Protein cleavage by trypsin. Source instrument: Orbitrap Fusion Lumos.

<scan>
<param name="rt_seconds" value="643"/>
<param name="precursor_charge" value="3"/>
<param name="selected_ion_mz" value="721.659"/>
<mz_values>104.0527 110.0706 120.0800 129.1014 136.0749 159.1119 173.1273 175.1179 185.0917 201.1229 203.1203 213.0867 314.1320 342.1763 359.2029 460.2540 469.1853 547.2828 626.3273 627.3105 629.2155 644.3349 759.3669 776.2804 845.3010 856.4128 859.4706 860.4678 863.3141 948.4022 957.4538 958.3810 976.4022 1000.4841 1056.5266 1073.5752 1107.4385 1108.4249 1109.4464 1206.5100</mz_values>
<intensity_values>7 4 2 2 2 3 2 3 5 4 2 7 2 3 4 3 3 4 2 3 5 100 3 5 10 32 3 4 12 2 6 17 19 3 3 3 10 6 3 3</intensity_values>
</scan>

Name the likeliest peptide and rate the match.
1. AEMHC(+57.02)FSIMVTPDPSTPSR, probability 99%

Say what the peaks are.
immonium M = 104.0527; immonium H = 110.0706; immonium F = 120.0800; internal SI-CO = 173.1273; y1 = 175.1179; internal PS = 185.0917; internal SI = 201.1229; internal PD = 213.0867; internal TPD = 314.1320; y3-NH3 = 342.1763; y3 = 359.2029; y4 = 460.2540; b4 = 469.1853; y5 = 547.2828; y6-H2O = 626.3273; y6-NH3 = 627.3105; b5 = 629.2155; y6 = 644.3349; y7 = 759.3669; b6 = 776.2804; b7-H2O = 845.3010; y8 = 856.4128; b7 = 863.3141; a8 = 948.4022; y9 = 957.4538; b8-H2O = 958.3810; b8 = 976.4022; y10 = 1056.5266; b9 = 1107.4385; b10 = 1206.5100

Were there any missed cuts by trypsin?
None were missed.

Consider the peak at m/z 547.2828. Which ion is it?
The m/z 547.2828 peak is y5, meaning the last 5 residues (STPSR), charge 1+.

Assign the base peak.
Identity of m/z 644.3349: y6 - the last 6 residues (PSTPSR), charge 1+.

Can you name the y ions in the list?
y1, y3, y4, y5, y6, y7, y8, y9 and y10.